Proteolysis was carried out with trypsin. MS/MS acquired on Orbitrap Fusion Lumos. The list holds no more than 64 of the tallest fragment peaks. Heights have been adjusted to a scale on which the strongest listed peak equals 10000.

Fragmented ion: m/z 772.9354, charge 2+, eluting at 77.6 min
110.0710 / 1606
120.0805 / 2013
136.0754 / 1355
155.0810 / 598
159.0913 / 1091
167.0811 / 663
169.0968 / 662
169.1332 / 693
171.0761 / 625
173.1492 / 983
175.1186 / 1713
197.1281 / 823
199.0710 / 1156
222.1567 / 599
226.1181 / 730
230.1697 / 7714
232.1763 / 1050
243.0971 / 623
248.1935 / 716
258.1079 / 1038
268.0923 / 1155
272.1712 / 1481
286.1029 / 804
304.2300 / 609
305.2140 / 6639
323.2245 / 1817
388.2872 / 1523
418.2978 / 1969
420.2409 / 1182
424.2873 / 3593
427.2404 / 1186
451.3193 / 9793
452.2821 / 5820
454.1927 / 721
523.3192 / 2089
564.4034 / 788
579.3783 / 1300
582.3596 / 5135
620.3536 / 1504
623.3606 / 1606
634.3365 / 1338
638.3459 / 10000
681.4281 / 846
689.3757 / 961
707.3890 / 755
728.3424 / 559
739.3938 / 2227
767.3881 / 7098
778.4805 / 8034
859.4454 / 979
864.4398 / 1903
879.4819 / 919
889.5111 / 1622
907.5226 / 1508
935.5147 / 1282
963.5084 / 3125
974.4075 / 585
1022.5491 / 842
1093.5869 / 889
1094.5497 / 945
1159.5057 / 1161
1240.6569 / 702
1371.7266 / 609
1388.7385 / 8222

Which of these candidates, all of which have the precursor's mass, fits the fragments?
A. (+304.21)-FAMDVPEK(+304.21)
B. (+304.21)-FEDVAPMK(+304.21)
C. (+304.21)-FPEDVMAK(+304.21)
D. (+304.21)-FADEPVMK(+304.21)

(+304.21)-FADEPVMK(+304.21), listed as D. Match counts for b and y ions: 6 for A, 6 for B, 4 for C and 14 for D.

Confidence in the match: 99%
Identified fragments: 451.3193 = y1, 582.3596 = y2, 681.4281 = y3, 778.4805 = y4, 907.5226 = y5, 1022.5491 = y6, 1093.5869 = y7, 452.2821 = b1, 523.3192 = b2, 638.3459 = b3, 767.3881 = b4, 864.4398 = b5, 963.5084 = b6, 1094.5497 = b7, 889.5111 = y5-H2O, 424.2873 = a1, 739.3938 = a4, 935.5147 = a6, 169.1332 = internal PV-CO, 197.1281 = internal PV, 120.0805 = Imm-F, 305.2140 = cleaved tag